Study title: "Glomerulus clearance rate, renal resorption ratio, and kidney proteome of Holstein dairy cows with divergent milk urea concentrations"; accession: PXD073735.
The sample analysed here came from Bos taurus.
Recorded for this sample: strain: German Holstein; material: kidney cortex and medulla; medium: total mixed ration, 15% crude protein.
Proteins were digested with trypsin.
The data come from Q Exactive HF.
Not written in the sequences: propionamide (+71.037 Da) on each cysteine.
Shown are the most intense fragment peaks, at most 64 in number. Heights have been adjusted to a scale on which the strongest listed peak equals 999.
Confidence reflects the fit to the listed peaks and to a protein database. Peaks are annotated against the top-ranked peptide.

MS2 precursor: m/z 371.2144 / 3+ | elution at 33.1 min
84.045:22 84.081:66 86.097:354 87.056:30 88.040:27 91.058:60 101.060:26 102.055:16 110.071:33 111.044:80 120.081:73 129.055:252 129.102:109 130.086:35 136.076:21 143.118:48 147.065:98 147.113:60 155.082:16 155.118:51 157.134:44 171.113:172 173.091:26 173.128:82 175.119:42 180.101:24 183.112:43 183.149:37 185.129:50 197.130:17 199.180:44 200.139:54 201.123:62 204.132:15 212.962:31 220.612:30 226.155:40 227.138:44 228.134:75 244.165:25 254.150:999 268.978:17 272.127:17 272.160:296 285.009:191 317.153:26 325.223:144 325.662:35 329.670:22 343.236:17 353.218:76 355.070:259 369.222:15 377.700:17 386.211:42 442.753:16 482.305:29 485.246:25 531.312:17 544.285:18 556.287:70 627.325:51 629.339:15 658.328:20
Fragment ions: imm(L/I) at 86.097; y1-H2O at 129.102; b2 at 228.134; imm(K-NH3) at 84.081; y1 at 147.113; a2 at 200.139; y6++ at 386.211; y1-NH3 at 130.086; imm(H) at 110.071; a1 at 87.056; y5++ at 329.670; y5 at 658.328; y4 at 544.285; y3-CH4SO at 343.236; y6-NH3++ at 377.700; y7++ at 442.753
Matches:
1. NLLLNHM(ox)IK [99%]
Modifications: oxidation on M7; Formula: C49H86N14O13S; Precursor mass error: -0.5 ppm; Share of listed intensity explained: 20%; Bonds covered: 5 of 8; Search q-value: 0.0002; Source protein: Transforming growth factor-beta-induced protein ig-h3 (TGFBI, P55906); Protein's organism: Bos taurus; Residues whose order the peaks leave open: N1-L2, H6-I8